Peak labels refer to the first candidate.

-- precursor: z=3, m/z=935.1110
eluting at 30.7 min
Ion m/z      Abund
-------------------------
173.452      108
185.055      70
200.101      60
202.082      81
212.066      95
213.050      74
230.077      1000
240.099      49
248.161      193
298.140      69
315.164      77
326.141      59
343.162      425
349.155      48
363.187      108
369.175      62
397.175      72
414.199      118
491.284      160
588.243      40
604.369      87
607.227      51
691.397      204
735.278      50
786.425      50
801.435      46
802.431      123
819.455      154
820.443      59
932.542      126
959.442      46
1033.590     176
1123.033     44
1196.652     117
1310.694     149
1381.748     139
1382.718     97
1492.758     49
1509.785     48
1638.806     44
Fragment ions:
y2: 248.16
y3: 363.19
y4: 491.28
y5: 604.37
y6: 691.40
y7: 819.46
y8: 932.54
y9: 1033.59
y10: 1196.65
y11: 1310.69
y12: 1381.75
y13: 1509.79
b2: 230.08
b3: 343.16
b4: 414.20
y7-H2O: 801.44
y7-NH3: 802.43
y13-NH3: 1492.76
y19-NH3++: 1123.03
b2-H2O: 212.07
b2-NH3: 213.05
b4-NH3: 397.18
a2: 202.08
a3: 315.16
internal AQ: 200.10
Peptide: DNLAQQSFNM[Oxidation]EQANYTIQSLKDTK, firm, 99%
Mods: oxidation on M10
Molecular formula: C118H187N33O44S
Theoretical neutral mass: 2802.3130 Da
Precursor mass error: -0.7 ppm
Explained intensity: 81%
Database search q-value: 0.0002
From protein: Charged multivesicular body protein 5 (Chmp5, Q9D7S9)
Measured neutral mass: 2802.311 Da
Order not fixed by the main ion series: D1-N2, Q5-E11, T23-K24

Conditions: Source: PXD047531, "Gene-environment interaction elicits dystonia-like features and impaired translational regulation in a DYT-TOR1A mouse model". The material is from Mus musculus. Experimental condition: material: cerebral cortex; treatment: naive (no nerve injury); fraction: 5. Proteins were subjected to digestion with trypsin. Data were collected with HCD fragmentation on Orbitrap Fusion.